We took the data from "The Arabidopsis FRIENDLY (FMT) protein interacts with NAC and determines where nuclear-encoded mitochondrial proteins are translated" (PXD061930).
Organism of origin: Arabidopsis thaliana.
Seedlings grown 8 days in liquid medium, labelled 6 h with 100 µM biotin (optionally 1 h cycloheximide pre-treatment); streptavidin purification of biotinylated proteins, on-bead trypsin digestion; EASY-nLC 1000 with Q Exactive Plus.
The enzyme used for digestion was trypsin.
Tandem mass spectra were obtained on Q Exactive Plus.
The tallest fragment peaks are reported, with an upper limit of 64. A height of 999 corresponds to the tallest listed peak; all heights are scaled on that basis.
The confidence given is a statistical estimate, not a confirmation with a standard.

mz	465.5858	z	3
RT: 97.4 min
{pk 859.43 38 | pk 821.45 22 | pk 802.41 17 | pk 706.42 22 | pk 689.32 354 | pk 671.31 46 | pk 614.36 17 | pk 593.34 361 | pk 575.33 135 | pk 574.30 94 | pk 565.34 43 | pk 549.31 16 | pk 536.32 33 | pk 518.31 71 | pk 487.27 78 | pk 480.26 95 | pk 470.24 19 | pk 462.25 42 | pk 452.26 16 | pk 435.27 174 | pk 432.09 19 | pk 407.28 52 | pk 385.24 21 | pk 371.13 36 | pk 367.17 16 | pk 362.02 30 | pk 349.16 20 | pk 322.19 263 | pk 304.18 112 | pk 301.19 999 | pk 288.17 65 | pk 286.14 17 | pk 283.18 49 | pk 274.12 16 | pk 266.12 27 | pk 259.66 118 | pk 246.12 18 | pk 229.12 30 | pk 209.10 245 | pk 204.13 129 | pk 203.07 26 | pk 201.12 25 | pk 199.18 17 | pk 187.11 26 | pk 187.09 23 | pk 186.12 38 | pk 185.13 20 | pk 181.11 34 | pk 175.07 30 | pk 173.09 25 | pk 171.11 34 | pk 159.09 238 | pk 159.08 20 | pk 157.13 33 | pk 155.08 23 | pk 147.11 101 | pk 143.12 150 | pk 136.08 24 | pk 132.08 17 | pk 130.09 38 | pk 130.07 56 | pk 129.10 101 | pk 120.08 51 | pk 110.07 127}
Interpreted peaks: 147.11 [y1 +K], 204.13 [y2 +G], 301.19 [y3 +P], 487.27 [y4 +W], 574.30 [y5 +S], 689.32 [y6 +D], 802.41 [y7 +I], 859.43 [y8 +G], 209.10 [b2 +HA], 322.19 [b3 +L], 435.27 [b4 +I], 536.32 [b5 +T], 593.34 [b6 +G], 706.42 [b7 +I], 821.45 [b8 +D], 129.10 [y1-H2O], 130.09 [y1-NH3], 186.12 [y2-H2O], 187.11 [y2-NH3], 283.18 [y3-H2O], 470.24 [y4-NH3], 671.31 [y6-H2O], 304.18 [b3-H2O], 518.31 [b5-H2O], 259.66 [b5-H2O++], 575.33 [b6-H2O], 288.17 [b6-H2O++], 181.11 [a2], 407.28 [a4], 565.34 [a6], 143.12 [GI-CO internal], 155.08 [PG internal], 157.13 [AL-CO internal], 159.08 [TG internal], 171.11 [GI internal], 175.07 [DS-CO internal], 185.13 [AL internal], 201.12 [ID-CO internal], 203.07 [DS internal], 229.12 [ID internal], 246.12 [SW-CO internal], 274.12 [SW internal], 286.14 [GID internal], 385.24 [LITG internal], 110.07 [imm H], 159.09 [imm W]
Peptide: HALITGIDSWPGK
ID confidence: 99%
Modified residues: none
Bond coverage: 11 of 12
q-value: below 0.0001
Measured neutral mass: 1393.736 Da
Residues the ladder does not order: H1-A2